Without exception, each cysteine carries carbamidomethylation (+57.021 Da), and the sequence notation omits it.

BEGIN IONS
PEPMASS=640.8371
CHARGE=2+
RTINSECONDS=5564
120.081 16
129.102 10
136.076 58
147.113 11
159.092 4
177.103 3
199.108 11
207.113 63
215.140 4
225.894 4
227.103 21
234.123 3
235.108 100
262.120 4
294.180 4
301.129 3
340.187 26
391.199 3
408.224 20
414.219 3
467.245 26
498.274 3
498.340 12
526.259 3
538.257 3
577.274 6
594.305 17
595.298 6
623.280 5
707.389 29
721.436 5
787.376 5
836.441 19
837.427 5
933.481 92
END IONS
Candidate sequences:
#1 YAIPELWNFK, probability 99%
Monoisotopic mass: 1279.6601 Da; Error: -0.4 ppm; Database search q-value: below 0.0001; Protein: Factor of DNA methylation 1-5/IDN2 domain-containing protein (LOC101244470, A0A3Q7FTT4); Protein positions: 600-609; Precursor neutral mass: 1279.660 Da
What each peak is: 147.113: y1, 294.180: y2, 408.224: y3, 594.305: y4, 707.389: y5, 933.481: y7, 467.245: y7++, 235.108: b2, 129.102: y1-H2O, 391.199: y3-NH3, 577.274: y4-NH3, 207.113: a2, 199.108: int. PE-CO, 227.103: int. PE, 234.123: int. NF-CO, 262.120: int. NF, 301.129: int. WN, 340.187: int. IPE, 787.376: int. PELWNF, 120.081: F immonium, 136.076: Y immonium, 159.092: W immonium

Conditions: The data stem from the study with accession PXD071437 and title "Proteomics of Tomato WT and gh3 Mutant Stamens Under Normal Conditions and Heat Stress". The sample was prepared from Solanum lycopersicum. The protein sample was treated with trypsin for digestion. Instrument for these spectra: Q Exactive.